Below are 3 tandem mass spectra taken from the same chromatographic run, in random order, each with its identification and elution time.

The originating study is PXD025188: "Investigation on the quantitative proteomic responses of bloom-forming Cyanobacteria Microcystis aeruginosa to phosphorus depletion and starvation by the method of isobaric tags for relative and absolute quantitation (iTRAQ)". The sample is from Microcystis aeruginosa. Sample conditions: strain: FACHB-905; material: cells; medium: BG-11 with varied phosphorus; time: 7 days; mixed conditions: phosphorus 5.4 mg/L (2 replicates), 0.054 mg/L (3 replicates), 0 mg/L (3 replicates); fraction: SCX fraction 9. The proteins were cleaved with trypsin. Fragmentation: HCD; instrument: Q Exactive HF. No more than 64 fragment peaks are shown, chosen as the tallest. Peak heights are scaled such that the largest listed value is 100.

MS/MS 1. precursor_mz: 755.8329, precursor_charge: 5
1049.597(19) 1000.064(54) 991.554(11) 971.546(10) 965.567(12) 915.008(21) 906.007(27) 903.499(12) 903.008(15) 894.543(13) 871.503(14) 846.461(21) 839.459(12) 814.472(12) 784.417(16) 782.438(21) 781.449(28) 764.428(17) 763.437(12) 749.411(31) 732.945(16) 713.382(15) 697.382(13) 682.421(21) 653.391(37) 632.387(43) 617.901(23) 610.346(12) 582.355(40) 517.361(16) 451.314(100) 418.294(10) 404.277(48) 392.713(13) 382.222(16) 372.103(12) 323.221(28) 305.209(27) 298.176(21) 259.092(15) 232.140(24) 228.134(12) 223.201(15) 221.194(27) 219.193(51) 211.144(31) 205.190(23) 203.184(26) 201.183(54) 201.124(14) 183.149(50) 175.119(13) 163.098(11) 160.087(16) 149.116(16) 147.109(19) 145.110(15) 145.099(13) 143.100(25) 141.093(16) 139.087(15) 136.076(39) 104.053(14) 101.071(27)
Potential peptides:
1. (itraq8)-VLN(deam)GLK(itraq8)ETYNSLGVPISSTVQAIQAMK(itraq8) | 99%
Peak labels:
m/z 451.314: y1
m/z 582.355: y2
m/z 653.391: y3
m/z 781.449: y4
m/z 894.543: y5
m/z 965.567: y6
m/z 404.277: b1
m/z 517.361: b2
m/z 632.387: b3
m/z 617.901: b6++
m/z 682.421: b7++
m/z 732.945: b8++
m/z 814.472: b9++
m/z 871.503: b10++
m/z 915.008: b11++
m/z 971.546: b12++
m/z 1000.064: b13++
m/z 1049.597: b14++
m/z 763.437: y4-H2O
m/z 764.428: y4-NH3
m/z 782.438: y12-NH3++
m/z 906.007: b11-H2O++
m/z 991.554: b13-NH3++
m/z 183.149: internal PI-CO
m/z 201.124: internal SL
m/z 211.144: internal PI
m/z 228.134: internal VQ
m/z 298.176: internal PIS
m/z 101.071: immonium Q
m/z 104.053: immonium M
m/z 136.076: immonium Y
m/z 305.209: cleaved tag
tR = 41.7 min

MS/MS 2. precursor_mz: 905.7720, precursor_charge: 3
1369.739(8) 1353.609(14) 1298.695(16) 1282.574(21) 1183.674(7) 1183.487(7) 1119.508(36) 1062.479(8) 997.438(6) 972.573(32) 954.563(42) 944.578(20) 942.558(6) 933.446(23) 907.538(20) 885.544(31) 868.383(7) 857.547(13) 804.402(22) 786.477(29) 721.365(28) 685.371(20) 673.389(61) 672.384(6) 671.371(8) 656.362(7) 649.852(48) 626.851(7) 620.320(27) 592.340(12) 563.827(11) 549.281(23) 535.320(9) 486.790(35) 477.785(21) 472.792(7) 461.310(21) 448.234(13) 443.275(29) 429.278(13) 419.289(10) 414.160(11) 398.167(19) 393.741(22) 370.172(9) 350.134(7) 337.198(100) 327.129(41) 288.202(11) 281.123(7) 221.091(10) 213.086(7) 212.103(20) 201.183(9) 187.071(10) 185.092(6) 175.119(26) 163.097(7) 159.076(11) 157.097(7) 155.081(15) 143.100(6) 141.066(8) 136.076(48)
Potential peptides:
1. (itraq8)-RPDIVSPGGN(deam)AYGEEM(ox)TATC(cam)LR | 99%
Peak labels:
m/z 175.119: y1
m/z 288.202: y2
m/z 448.234: y3
m/z 549.281: y4
m/z 620.320: y5
m/z 721.365: y6
m/z 997.438: y8
m/z 1183.487: y10
m/z 461.310: b1
m/z 673.389: b3
m/z 337.198: b3++
m/z 786.477: b4
m/z 393.741: b4++
m/z 885.544: b5
m/z 443.275: b5++
m/z 972.573: b6
m/z 486.790: b6++
m/z 535.320: b7++
m/z 563.827: b8++
m/z 1183.674: b9
m/z 592.340: b9++
m/z 1298.695: b10
m/z 649.852: b10++
m/z 1369.739: b11
m/z 685.371: b11++
m/z 804.402: y7-CH4SO
m/z 933.446: y8-CH4SO
m/z 1119.508: y10-CH4SO
m/z 1282.574: y11-CH4SO
m/z 1353.609: y12-CH4SO
m/z 656.362: b3-NH3
m/z 954.563: b6-H2O
m/z 477.785: b6-H2O++
m/z 857.547: a5
m/z 944.578: a6
m/z 155.081: internal PG
m/z 157.097: internal SP-CO
m/z 159.076: internal N(deam)A-CO
m/z 185.092: internal SP
m/z 187.071: internal N(deam)A
m/z 212.103: internal PGG
m/z 213.086: internal PD
m/z 221.091: internal YG
m/z 327.129: internal PGGN(deam)
m/z 350.134: internal N(deam)AY
m/z 398.167: internal PGGN(deam)A
m/z 136.076: immonium Y
tR = 26.1 min

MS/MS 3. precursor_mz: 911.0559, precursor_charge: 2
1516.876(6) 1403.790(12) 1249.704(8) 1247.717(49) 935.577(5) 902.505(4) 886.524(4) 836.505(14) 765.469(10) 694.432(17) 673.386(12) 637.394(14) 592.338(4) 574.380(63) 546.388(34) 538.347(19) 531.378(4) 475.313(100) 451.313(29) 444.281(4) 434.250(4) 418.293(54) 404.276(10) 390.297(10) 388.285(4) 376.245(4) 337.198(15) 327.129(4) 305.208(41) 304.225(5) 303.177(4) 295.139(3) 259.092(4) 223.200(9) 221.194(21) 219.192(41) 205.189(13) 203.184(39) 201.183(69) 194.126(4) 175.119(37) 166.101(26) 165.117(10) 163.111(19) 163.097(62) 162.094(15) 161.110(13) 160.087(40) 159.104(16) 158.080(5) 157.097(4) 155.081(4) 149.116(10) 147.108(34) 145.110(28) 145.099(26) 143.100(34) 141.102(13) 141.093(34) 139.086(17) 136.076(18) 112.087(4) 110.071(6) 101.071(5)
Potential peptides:
1. (itraq8)-LGVPGASVAAGVSK(itraq8) | 99%
Peak labels:
m/z 451.313: y1
m/z 538.347: y2
m/z 694.432: y4
m/z 765.469: y5
m/z 836.505: y6
m/z 935.577: y7
m/z 1247.717: y11
m/z 1403.790: y13
m/z 418.293: b1
m/z 475.313: b2
m/z 574.380: b3
m/z 886.524: b7
m/z 390.297: a1
m/z 546.388: a3
m/z 305.208: cleaved tag
tR = 27.4 min